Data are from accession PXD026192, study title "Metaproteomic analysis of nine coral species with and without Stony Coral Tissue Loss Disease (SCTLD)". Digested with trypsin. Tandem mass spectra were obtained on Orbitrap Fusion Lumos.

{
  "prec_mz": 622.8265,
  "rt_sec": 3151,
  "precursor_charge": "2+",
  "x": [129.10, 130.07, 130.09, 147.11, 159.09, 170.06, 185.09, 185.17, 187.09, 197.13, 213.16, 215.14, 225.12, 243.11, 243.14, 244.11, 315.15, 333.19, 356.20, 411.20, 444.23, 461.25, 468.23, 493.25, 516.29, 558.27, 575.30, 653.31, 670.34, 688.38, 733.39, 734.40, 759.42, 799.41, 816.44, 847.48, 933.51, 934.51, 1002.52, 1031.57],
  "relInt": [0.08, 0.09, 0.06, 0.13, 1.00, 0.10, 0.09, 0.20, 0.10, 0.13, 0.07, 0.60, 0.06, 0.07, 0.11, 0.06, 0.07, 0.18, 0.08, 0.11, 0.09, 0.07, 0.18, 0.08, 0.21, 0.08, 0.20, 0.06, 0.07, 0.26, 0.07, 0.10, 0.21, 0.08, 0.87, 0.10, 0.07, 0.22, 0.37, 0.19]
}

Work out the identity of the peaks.
129.10 y1-H2O; 130.09 y1-NH3; 147.11 y1; 159.09 imm. W; 215.14 a2; 225.12 b2-H2O; 243.11 int. NQ; 243.14 b2; 244.11 int. WG; 315.15 int. QW; 333.19 y2; 356.20 int. LNQ; 411.20 b3-H2O; 444.23 y3-NH3; 461.25 y3; 468.23 b4-H2O; 493.25 y8-NH3 2+; 558.27 y4-NH3; 575.30 y4; 688.38 y5; 759.42 y6; 799.41 y7-NH3; 816.44 y7; 1002.52 y8

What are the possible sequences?
1. ELWGALNQWK - 0.99

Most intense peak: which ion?
What appears at m/z 159.09 is imm. W, namely the immonium ion of tryptophan.